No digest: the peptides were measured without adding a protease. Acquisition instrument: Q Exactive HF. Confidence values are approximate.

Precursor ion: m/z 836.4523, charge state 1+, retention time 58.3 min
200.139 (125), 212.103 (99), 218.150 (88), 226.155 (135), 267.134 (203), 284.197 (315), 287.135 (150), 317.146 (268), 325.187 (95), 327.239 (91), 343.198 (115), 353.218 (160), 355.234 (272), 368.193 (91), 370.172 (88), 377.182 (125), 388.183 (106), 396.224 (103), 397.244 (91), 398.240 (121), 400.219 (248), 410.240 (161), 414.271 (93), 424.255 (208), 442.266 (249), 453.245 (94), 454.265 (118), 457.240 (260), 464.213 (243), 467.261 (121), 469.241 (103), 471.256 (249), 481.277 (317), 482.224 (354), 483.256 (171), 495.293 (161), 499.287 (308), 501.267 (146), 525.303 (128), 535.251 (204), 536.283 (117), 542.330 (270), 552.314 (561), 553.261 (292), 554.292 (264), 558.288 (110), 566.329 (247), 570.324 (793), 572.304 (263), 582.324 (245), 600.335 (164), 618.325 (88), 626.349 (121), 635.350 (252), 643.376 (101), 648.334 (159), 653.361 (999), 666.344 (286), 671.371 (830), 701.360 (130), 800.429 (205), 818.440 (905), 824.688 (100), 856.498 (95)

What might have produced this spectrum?
AVLASGATF (near certain)

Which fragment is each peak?
267.134 y2, 284.197 b3, 287.135 int(ASGA), 317.146 int(SGAT), 327.239 a4, 355.234 b4, 377.182 y4-H2O, 414.271 a5, 424.255 b5-H2O, 442.266 b5, 464.213 y5-H2O, 481.277 b6-H2O, 482.224 y5, 499.287 b6, 535.251 y6-H2O, 542.330 a7, 552.314 b7-H2O, 553.261 y6, 570.324 b7, 643.376 a8, 648.334 y7-H2O, 653.361 b8-H2O, 666.344 y7, 671.371 b8, 818.440 prec-H2O

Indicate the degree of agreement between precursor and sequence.
Calculated m/z 836.4512 implies an error of +1.3 ppm.